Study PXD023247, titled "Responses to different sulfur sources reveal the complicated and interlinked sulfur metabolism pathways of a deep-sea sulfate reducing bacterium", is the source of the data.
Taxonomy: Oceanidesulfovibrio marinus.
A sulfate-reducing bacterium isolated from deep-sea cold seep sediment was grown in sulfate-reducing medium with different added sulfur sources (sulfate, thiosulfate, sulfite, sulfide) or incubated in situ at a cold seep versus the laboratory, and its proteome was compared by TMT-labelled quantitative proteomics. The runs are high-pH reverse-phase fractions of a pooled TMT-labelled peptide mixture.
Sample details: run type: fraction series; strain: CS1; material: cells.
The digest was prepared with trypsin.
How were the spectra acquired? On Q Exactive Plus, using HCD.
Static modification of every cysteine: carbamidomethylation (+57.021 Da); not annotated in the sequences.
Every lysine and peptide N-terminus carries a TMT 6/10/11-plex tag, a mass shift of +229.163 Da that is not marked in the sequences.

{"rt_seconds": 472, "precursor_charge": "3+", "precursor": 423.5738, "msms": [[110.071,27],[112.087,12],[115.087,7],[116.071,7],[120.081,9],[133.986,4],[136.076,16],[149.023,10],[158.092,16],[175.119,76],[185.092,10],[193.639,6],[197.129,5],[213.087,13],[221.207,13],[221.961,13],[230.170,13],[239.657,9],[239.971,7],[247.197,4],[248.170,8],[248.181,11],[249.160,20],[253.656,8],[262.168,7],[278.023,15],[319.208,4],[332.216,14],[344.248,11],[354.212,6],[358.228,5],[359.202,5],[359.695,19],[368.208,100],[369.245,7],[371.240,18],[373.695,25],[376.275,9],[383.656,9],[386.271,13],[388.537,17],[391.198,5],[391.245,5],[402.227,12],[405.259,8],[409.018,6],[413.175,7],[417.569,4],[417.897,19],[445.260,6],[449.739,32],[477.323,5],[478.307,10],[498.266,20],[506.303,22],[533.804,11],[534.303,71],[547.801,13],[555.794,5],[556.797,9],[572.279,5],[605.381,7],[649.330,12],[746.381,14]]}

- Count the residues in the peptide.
  Its length is 8 residues.

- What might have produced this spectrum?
  1. RHPDYPVR (confident)

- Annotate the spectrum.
    110.071 imm(H)
  112.087 imm(R-NH3)
  136.076 imm(Y)
  158.092 y1-NH3
  175.119 y1
  185.092 internal PD-CO
  193.639 b1++
  197.129 internal PV
  213.087 internal PD
  230.170 tag ion
  253.656 b2-NH3++
  262.168 b2++
  354.212 y3-NH3
  359.202 b4-H2O++
  359.695 b4-NH3++
  368.208 b4++
  371.240 y3
  373.695 y6++
  386.271 b1
  417.569 precursor-H2O+++
  417.897 precursor-NH3+++
  449.739 b5++
  498.266 b6++
  506.303 b2-NH3
  534.303 y4
  547.801 b7++
  649.330 y5
  746.381 y6